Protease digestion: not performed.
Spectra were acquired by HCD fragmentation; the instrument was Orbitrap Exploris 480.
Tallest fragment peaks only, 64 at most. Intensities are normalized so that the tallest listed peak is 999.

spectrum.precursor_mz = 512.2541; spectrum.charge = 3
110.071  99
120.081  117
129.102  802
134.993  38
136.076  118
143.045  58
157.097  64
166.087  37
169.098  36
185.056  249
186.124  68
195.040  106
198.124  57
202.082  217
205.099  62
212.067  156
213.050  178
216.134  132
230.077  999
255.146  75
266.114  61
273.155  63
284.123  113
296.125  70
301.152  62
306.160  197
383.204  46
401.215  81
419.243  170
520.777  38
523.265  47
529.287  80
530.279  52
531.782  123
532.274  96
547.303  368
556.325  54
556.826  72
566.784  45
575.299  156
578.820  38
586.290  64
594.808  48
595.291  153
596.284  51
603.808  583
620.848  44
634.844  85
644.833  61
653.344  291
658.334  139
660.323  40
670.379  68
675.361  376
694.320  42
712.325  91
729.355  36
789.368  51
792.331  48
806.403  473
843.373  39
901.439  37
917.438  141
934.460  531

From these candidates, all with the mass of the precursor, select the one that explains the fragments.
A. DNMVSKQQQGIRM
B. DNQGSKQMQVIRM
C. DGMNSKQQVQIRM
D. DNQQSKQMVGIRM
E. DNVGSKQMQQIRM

Candidate E. b and y ions matched in the spectrum: 4 for A, 4 for B, 3 for C, 4 for D and 13 for E.

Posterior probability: 0.99
Peak identities: {"230.077": "b2", "129.102": "VG-CO internal", "603.808": "y10++", "934.460": "y7", "806.403": "y6", "675.361": "y5", "547.303": "y4", "653.344": "y11++", "202.082": "a2", "306.160": "y2", "213.050": "b2-NH3", "419.243": "y3", "575.299": "y9++", "212.067": "b2-H2O", "595.291": "y10-NH3++", "917.438": "y7-NH3", "658.334": "y5-NH3", "216.134": "SK internal", "531.782": "y8++", "712.325": "b7-NH3", "401.215": "GSKQ internal", "255.146": "GSK-H2O internal", "157.097": "VG internal", "273.155": "GSK internal", "301.152": "b6++", "644.833": "y11-NH3++", "198.124": "SK-H2O internal", "530.279": "y4-NH3", "789.368": "y6-NH3", "594.808": "y10-H2O++", "523.265": "y8-NH3++", "566.784": "y9-NH3++", "843.373": "b8-NH3", "729.355": "b7"}